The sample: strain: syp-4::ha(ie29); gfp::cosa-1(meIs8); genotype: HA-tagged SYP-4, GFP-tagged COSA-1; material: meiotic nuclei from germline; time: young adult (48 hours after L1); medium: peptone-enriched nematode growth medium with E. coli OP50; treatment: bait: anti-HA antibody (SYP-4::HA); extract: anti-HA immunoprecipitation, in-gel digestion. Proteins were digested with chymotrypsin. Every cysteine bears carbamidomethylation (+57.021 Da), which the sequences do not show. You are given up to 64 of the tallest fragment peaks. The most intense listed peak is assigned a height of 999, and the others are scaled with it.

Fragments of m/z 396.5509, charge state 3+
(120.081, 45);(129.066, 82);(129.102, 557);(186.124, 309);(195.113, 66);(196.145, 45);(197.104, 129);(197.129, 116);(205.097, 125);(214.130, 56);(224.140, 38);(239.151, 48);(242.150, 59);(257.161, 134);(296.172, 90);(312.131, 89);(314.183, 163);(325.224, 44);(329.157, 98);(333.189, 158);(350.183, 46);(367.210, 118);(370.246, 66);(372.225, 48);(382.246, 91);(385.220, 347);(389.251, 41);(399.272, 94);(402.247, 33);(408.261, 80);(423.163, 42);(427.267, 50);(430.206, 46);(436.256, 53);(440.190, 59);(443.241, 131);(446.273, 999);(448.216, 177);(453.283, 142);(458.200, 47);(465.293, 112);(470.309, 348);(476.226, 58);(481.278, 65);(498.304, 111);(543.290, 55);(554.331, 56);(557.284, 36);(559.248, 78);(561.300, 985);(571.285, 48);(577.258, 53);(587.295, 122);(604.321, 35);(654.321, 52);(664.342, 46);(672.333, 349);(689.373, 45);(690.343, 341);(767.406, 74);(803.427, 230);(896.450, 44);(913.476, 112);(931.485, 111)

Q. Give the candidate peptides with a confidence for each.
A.
1. AGKQLEDGRTL [high, 99%]

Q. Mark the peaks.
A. 389.251 y3 +RTL; 446.273 y4 +G; 561.300 y5 +D; 690.343 y6 +E; 803.427 y7 +L; 931.485 y8 +Q; 129.066 b2 +AG; 257.161 b3 +K; 385.220 b4 +Q; 498.304 b5 +L; 372.225 y3-NH3; 186.124 y3-H2O²⁺; 543.290 y5-H2O; 672.333 y6-H2O; 913.476 y8-H2O; 239.151 b3-H2O; 120.081 b3-H2O²⁺; 367.210 b4-H2O; 481.278 b5-NH3; 470.309 a5; 214.130 internal GR; 242.150 internal QL; 314.183 internal GKQ; 329.157 internal DGR; 370.246 internal KQL; 427.267 internal GKQL; 430.206 internal DGRT; 458.200 internal EDGR

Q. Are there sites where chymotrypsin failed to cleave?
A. 1, namely after L5.

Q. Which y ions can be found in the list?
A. y3, y4, y5, y6, y7 and y8.

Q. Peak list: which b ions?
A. b2, b3, b4 and b5.

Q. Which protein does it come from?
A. Ubiquitin-ribosomal protein eL40 fusion protein (ubq-2, P49632), residues 46 to 56; the same sequence is also encoded elsewhere (other genes: 1).